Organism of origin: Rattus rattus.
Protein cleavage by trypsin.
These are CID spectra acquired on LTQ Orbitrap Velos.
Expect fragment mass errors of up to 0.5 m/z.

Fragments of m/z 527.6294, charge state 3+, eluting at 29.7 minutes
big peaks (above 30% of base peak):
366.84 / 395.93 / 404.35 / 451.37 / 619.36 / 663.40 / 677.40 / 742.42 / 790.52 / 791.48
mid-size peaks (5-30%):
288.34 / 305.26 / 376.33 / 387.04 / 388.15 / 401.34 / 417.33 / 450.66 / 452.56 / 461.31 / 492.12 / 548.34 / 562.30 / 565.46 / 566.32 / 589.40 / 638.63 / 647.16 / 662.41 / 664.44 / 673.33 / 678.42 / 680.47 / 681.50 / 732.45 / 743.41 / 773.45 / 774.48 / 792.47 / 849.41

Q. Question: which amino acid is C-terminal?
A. Lysine, K.

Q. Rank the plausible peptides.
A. (+304.21)-QDLEQPDK(+304.21)
ID confidence: 0.98
Could also be: none

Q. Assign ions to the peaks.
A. 790.52 = b4+, 663.40 = y3+, 395.93 = b4++, 451.37 = y1+, 664.44 = y3+ iso1, 548.34 = b2+

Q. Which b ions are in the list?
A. b2 and b4.